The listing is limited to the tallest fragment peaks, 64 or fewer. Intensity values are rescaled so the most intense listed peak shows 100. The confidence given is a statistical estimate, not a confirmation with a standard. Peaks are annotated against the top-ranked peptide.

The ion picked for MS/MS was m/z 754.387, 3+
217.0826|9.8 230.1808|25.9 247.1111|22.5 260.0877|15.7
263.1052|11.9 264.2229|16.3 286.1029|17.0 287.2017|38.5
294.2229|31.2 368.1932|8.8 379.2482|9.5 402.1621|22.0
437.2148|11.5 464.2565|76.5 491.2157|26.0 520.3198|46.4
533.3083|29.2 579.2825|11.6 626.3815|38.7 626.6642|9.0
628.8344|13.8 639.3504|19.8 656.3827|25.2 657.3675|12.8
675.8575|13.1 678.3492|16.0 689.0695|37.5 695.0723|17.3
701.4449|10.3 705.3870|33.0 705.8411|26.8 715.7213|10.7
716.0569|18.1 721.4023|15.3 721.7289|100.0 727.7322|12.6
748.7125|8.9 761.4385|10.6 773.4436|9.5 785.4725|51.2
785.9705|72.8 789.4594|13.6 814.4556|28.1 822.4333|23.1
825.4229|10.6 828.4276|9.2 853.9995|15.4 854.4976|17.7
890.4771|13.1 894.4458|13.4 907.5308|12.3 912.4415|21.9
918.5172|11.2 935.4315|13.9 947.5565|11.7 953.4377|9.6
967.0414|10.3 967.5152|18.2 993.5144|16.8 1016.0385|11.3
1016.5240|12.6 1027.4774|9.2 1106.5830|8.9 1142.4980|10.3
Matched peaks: 294.2229 = y2 +LR(+6) | 520.3198 = y4 +PE | 912.4415 = y8 | 230.1808 = b2 +K(+4)P | 287.2017 = b3 +G | 907.5308 = b9 | 814.4556 = y8-H3PO4 | 628.8344 = y11-H3PO4^2 | 967.5152 = y18-H3PO4^2 | 1016.0385 = y19-H3PO4^2 | 761.4385 = b8-NH3 | 890.4771 = b9-NH3 | 626.3815 = b12-H3PO4^2 | 822.4333 = b16-H3PO4^2 | 721.7289 = p-H3PO4^3 | 748.7125 = p-NH3^3
Putative peptide: K(+4)PGPPLSPEIR(+6)S(ph)PAGS(ph)PELR(+6) (confidence 0.75)

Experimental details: Sample origin: Homo sapiens. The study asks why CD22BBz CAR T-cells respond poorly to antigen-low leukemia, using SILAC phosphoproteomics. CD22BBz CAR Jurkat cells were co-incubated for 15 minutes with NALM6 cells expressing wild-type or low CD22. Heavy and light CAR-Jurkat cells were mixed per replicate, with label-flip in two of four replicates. The enzyme used for digestion was trypsin. Instrument and fragmentation method: Q Exactive HF-X, HCD.